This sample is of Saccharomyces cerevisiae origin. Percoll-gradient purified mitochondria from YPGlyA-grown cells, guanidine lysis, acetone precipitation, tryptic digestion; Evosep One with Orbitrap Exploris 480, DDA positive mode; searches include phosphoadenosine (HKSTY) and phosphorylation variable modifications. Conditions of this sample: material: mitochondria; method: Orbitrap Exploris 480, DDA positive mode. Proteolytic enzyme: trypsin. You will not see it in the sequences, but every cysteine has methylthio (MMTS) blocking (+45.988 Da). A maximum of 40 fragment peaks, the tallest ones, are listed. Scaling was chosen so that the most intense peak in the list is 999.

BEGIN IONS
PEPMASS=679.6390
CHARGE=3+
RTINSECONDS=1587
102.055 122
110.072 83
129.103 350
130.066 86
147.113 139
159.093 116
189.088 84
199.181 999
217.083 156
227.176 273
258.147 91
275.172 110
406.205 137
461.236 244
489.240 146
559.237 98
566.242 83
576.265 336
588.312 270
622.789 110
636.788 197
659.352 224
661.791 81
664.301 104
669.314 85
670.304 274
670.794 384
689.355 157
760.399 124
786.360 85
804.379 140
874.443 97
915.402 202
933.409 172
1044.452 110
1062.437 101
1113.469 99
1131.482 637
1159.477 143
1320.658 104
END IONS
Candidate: SNTHSYGWETNTAVENAR, 0.90
Chemical formula: C85H125N27O32 | Share of listed intensity explained: 17% | Cleavages seen: 6 of 17 | Species: Saccharomyces cerevisiae | Precursor neutral mass: 2035.895 Da | Stretches of unproven order: S1-E9, E15-R18
Peak identities: 102.055 imm E, 110.072 imm H, 159.093 imm W, 489.240 y4, 588.312 y5, 659.352 y6, 760.399 y7, 874.443 y8, 1062.437 b9